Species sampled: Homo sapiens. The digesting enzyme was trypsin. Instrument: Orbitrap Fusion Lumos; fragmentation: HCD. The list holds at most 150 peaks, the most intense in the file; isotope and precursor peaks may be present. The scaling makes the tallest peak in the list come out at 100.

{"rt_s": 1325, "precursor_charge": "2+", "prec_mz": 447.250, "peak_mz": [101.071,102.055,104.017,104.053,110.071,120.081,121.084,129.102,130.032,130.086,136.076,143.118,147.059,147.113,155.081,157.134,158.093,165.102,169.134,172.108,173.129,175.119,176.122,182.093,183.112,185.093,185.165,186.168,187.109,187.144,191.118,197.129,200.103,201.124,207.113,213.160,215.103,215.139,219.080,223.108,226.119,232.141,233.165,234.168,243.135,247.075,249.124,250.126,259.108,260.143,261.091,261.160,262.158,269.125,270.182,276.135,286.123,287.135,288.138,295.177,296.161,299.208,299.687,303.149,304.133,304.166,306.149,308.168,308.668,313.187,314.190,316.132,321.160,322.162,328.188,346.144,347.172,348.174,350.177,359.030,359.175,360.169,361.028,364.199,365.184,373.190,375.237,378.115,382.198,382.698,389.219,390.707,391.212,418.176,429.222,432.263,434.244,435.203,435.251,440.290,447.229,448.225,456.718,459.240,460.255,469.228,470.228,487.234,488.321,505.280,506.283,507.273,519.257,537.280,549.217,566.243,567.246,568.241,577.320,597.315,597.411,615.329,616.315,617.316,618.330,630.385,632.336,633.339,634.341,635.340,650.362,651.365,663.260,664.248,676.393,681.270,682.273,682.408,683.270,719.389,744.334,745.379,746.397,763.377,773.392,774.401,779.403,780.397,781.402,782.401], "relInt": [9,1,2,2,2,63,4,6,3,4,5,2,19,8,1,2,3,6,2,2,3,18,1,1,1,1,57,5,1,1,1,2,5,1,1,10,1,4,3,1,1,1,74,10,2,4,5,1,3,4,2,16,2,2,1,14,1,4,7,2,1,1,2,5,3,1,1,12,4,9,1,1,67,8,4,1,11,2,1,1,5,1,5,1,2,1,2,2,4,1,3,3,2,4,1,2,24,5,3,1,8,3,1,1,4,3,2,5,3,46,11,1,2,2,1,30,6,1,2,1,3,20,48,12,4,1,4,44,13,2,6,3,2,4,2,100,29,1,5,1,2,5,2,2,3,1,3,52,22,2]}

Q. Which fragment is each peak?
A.
| m/z | ion |
|---|---|
| 147.11 | y1 |
| 321.16 | y2 |
| 434.24 | y3 |
| 505.28 | y4 |
| 633.34 | y5 |
| 390.71 | y6^2 |
| 261.16 | b2 |
| 389.22 | b3 |
| 460.26 | b4 |
| 129.10 | y1-H2O |
| 130.09 | y1-NH3 |
| 303.15 | y2-H2O |
| 304.13 | y2-NH3 |
| 616.32 | y5-NH3 |
| 763.38 | y6-NH3 |
| 382.20 | y6-NH3^2 |
| 233.17 | a2 |
| 432.26 | a4 |
| 172.11 | internal-QA-CO |
| 200.10 | internal-QA |
| 260.14 | internal-LC(+71.04)-CO |
| 276.14 | internal-FQ |
| 288.14 | internal-LC(+71.04) |
| 313.19 | internal-QAL |
| 347.17 | internal-FQA |
| 359.18 | internal-ALC(+71.04) |
| 487.23 | internal-QALC(+71.04) |
| 101.07 | imm(Q) |
| 120.08 | imm(F) |
| 121.08 | imm(F)+i |
| 234.17 | a2+i |
| 314.19 | internal-QAL+i |
| 322.16 | y2+i |
| 348.17 | internal-FQA+i |
| 382.70 | y6-NH3^2+i |
| 391.21 | y6^2+i |
| 435.25 | y3+i |
| 506.28 | y4+i |
| 617.32 | y5-NH3+i |
| 634.34 | y5+i |
| 635.34 | y5+2i |

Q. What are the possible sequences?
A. IFQALC(+71.04)K, 0.90

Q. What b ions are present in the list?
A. b2, b3 and b4.

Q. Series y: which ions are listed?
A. y1, y2, y3, y4, y5 and y6.